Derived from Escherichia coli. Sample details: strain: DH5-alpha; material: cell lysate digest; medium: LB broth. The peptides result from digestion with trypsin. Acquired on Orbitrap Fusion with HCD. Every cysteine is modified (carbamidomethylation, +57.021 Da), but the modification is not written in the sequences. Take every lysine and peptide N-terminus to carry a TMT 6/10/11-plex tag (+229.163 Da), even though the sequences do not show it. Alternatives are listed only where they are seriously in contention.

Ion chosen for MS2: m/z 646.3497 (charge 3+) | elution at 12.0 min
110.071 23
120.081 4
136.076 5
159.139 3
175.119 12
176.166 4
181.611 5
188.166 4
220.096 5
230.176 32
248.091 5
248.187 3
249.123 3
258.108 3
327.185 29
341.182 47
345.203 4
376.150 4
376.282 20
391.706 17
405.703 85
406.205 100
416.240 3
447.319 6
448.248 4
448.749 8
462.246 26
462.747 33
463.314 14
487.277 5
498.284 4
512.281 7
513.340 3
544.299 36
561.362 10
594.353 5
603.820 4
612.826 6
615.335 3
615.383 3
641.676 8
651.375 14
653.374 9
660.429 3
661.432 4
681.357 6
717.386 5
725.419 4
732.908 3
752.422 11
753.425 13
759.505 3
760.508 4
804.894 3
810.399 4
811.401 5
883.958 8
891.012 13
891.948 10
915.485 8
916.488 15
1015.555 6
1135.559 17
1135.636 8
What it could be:
#1 DAAGHELVYTGMSK | high, 99%
Modified residues: only the fixed ones
Elemental formula: C79[13C]8H139N19[15N]2O26S
Theoretical neutral mass: 1936.0130 Da
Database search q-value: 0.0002
From protein: Leucine--tRNA ligase (leuS, Q8XBN8)
Protein positions: 606-619
Fragment annotation: 110.071: imm. H; 136.076: imm. Y; 341.182: b5++; 345.203: b1; 376.282: y1; 405.703: b6++; 416.240: b2; 462.246: b7++; 463.314: y2; 487.277: b3; 544.299: b4; 594.353: y3; 651.375: y4; 681.357: b5; 752.422: y5; 810.399: b6; 915.485: y6